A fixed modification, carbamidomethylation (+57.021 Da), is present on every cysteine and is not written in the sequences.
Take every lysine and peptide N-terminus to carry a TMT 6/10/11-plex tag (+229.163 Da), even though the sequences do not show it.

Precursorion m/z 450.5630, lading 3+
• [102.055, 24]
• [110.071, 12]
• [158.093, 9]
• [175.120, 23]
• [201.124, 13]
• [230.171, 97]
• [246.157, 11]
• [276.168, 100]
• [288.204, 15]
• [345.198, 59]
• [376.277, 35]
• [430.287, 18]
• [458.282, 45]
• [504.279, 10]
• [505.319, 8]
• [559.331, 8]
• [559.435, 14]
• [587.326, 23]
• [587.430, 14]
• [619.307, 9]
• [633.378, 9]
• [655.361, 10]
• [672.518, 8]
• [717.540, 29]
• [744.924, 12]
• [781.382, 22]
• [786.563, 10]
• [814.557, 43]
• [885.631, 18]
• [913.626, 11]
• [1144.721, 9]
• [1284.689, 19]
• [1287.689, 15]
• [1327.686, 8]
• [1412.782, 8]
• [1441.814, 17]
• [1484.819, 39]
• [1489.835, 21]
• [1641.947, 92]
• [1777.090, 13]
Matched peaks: y1 +R at 175.12, y2 +T at 276.17, y4 +ID at 504.28, y5 +D at 619.31, b1 +D at 345.20, b2 +L at 458.28, b3 +E at 587.33, y1-NH3 at 158.09, a2 at 430.29, a3 at 559.33, immonium E at 102.06, cleaved tag at 230.17
Assignment: DLEGSDIDTR - 99%
Molecular formula: C52[13C]4H93N14[15N]O23 | Matched intensity: 44% | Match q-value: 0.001 | Protein match: Exportin-2 (CSE1L, P55060) | Organism: Homo sapiens | Observed mass: 1348.667 Da | Order taken from the database: G4-S5, I7-D8

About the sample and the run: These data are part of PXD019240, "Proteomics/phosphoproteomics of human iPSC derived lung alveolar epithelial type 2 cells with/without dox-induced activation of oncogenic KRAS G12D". Taxon: Homo sapiens. Sample details: strain: iPSC line with NKX2-1 GFP and SFTPC tdTomato reporters; material: iPSC-derived alveolar epithelial type 2 cells; genotype: doxycycline-inducible KRAS G12D in AAVS1; extract: whole proteome; tmt mix: doxycycline vs vehicle. The digestion used trypsin. Acquisition instrument: Q Exactive HF-X. The peak lists were processed by MaxQuant, which moves fragments of known charge to their 1+ m/z.